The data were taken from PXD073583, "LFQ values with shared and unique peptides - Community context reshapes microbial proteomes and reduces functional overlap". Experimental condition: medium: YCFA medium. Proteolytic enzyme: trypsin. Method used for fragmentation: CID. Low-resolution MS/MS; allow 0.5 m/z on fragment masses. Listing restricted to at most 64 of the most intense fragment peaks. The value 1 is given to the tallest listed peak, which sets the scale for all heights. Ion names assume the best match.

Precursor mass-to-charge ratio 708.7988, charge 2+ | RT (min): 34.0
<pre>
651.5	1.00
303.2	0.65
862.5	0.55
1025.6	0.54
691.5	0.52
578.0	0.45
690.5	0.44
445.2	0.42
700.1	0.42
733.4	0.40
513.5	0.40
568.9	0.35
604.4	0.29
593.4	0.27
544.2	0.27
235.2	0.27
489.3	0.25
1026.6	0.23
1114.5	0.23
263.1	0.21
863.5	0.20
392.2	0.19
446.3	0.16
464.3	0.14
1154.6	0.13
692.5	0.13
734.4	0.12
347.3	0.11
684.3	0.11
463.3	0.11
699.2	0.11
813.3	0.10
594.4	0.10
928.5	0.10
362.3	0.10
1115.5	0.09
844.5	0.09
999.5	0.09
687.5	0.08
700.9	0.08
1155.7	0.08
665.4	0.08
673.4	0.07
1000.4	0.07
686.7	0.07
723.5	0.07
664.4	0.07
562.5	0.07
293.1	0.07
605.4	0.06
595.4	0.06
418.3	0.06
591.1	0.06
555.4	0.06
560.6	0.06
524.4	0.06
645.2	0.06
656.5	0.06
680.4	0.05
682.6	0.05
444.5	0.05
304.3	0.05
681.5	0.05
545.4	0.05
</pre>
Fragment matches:
303.2,y2
418.3,y3
489.3,y4
604.4,y5
733.4,y6
862.5,y7
1025.6,y8
513.5,y8^2
1154.6,y9
578.0,y9^2
651.5,y10^2
263.1,b2
392.2,b3
555.4,b4
684.3,b5
813.3,b6
928.5,b7
999.5,b8
1114.5,b9
844.5,y7-H2O
235.2,a2
700.1,p-H2O^2
605.4,y5 13C
734.4,y6 13C
863.5,y7 13C
1000.4,b8 13C
1026.6,y8 13C
1115.5,b9 13C
1155.7,y9 13C
Peptide matches:
  DFEYEEDADKR (almost certain)
Mods: none; Formula: C60H85N15O25; Intensity explained: 62%; Bond coverage: 9 of 10; Protein: Beta-galactosidase (SAMN02745229_03263, A0A1M6C3T4); Residues: 58-68; Protein's organism: Butyrivibrio fibrisolvens